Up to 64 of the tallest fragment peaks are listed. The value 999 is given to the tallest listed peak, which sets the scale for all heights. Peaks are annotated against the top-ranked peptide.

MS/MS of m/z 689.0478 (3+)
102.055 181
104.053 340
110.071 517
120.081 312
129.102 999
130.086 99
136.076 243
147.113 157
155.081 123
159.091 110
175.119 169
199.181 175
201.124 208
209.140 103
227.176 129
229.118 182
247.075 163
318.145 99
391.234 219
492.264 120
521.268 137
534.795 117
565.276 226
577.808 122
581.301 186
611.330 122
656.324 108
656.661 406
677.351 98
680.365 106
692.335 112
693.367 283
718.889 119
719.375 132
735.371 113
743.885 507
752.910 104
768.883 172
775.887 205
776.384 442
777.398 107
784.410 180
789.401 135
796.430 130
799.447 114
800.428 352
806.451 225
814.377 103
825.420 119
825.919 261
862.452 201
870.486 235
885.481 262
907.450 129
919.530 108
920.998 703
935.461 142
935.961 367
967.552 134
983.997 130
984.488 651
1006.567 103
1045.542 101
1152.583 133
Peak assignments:
Imm-M	104.053
Imm-H	110.071
Imm-F	120.081
y1-18	129.102
y1-17	130.086
y1	147.113
b2	247.075
y3	391.234
y5-18	611.330
y7	799.447
y8	870.486
y18^2+	967.552
Likeliest peptide: MDTSLKLHGLVAAVHTPFK, probability 90%
Mods: none; Theoretical neutral mass: 2064.1190 Da; Intensity explained: 25%; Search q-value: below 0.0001; Protein's organism: Akkermansia muciniphila; Residues the ladder does not order: T3-V11, A13-T16, P17-F18

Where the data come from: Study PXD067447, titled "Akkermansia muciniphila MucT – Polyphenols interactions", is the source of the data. Material from Akkermansia muciniphila ATCC BAA-835 was analysed. The sample: strain: MucT (ATCC BAA-835); material: cells; medium: basal medium; treatment: vehicle control; time: 21 h. The peptides come from proteins digested with trypsin. The spectra come from Orbitrap Exploris 480, and fragmentation was by HCD.